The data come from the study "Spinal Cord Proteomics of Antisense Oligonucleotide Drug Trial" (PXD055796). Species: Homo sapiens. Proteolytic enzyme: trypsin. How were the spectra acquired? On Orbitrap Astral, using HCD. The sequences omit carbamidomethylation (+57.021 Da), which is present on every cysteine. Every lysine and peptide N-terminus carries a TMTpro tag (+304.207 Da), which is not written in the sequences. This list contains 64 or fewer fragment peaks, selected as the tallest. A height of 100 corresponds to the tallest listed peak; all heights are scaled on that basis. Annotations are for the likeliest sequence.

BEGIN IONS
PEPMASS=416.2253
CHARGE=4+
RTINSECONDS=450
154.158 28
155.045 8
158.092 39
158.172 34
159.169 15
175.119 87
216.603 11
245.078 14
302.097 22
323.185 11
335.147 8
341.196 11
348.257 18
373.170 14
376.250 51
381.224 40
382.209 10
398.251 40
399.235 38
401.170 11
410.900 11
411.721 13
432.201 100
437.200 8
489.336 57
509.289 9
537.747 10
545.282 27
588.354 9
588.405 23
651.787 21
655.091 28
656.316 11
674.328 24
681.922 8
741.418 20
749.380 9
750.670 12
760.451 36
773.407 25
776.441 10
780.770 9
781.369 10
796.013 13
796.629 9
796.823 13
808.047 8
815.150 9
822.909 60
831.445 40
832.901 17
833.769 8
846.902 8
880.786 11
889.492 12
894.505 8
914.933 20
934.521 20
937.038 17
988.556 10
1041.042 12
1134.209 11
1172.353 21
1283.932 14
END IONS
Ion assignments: y1+ at 175.119, y2+ at 335.147, y3+ at 432.201, y3++ at 216.603, y4+ at 545.282, y5+ at 674.328, y9++ at 537.747, b1+ at 376.250, b2+ at 489.336, b3+ at 588.405, b5+ at 760.451, b6+ at 889.492, b7+ at 988.556, y1-NH3+ at 158.092, y5-H2O+ at 656.316, a1+ at 348.257, parent-H2O++++ at 411.721, parent++ at 831.445, internal DE at 245.078, internal GDE at 302.097
Peptide candidates:
#1 ALVGDEVELPCR: 0.99
Modified residues: only the fixed ones
Chemical formula: C65[13C]7H121N17[15N]2O23S
Backbone bonds with an ion: 10 of 11
Protein match: Myelin-oligodendrocyte glycoprotein (MOG, Q16653)
Residues: 43-54
Protein's organism: Homo sapiens
Order not fixed by the main ion series: G4-D5